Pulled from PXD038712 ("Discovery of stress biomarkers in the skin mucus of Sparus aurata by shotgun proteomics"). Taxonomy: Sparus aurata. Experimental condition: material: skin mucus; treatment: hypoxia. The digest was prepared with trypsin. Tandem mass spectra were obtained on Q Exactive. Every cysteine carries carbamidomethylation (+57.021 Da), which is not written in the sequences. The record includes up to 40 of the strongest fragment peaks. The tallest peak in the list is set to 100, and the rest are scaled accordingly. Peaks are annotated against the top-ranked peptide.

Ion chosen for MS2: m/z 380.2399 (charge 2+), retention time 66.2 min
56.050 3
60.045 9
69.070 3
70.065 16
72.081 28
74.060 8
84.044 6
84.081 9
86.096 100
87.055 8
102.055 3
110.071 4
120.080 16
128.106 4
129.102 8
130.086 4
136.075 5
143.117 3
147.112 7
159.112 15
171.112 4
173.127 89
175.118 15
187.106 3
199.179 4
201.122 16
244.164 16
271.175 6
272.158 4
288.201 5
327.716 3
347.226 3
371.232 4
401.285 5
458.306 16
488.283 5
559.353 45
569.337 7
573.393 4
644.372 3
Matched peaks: a1+ 60.045 | immonium T 74.060 | immonium L/I 86.096 | int(GL-CO) 143.117 | int(GL) 171.112 | a2+ 173.127 | y1+ 175.118 | b2+ 201.122 | y2-NH3+ 271.175 | int(LTG) 272.158 | y2+ 288.201 | y6-H2O++ 327.716 | precursor-H2O++ 371.232 | y3+ 401.285 | y4+ 458.306 | y5+ 559.353
Match: SLTGLLR
Est. probability: 99%
Modifications: none
Calculated monoisotopic mass: 758.4650 Da
Matched intensity: 65%
Bonds covered: 5 of 6
From protein: Plakophilin 3a (PKP3, A0A671U3G5)
Order not shown by the fragments: S1-L2